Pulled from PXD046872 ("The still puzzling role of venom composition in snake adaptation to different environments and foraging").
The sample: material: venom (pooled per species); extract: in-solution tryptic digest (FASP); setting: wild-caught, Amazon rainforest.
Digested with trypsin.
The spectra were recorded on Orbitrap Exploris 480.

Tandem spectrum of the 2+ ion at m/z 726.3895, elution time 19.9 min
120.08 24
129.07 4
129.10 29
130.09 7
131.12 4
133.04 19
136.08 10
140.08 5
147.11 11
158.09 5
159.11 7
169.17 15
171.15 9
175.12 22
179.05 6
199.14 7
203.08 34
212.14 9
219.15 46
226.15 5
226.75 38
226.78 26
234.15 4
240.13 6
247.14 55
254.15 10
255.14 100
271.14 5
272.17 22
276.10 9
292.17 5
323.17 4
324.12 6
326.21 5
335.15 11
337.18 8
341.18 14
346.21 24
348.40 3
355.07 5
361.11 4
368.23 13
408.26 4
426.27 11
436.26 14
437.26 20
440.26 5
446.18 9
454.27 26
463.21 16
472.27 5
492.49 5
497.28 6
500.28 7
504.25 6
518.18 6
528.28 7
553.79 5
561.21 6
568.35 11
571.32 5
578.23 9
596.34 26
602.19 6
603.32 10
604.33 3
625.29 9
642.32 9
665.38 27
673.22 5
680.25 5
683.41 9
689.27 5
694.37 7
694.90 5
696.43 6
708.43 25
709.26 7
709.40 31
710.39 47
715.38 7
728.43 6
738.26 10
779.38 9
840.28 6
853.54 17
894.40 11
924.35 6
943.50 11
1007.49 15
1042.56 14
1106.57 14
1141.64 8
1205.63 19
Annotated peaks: 147.11 -> y1, 642.32 -> y5, 779.38 -> y6, 894.40 -> y7, 1007.49 -> y8, 504.25 -> y8(2+), 1106.57 -> y9, 553.79 -> y9(2+), 1205.63 -> y10, 603.32 -> y10(2+), 247.14 -> b2, 346.21 -> b3, 129.10 -> y1-H2O, 130.09 -> y1-NH3, 625.29 -> y5-NH3, 943.50 -> y8-CH4SO, 1042.56 -> y9-CH4SO, 1141.64 -> y10-CH4SO, 571.32 -> y10-CH4SO(2+), 219.15 -> a2, 120.08 -> immonium F, 136.08 -> immonium Y
Ranked matches:
* FVVVLDHGM(ox)YKK: 0.99
Modified residues: oxidation on M9 | Chemical formula: C68H106N16O17S | Precursor mass error: +0.1 ppm | Bonds covered: 7 of 11 | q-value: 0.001 | Precursor neutral mass: 1450.764 Da | Specificity: one end was not made by the enzyme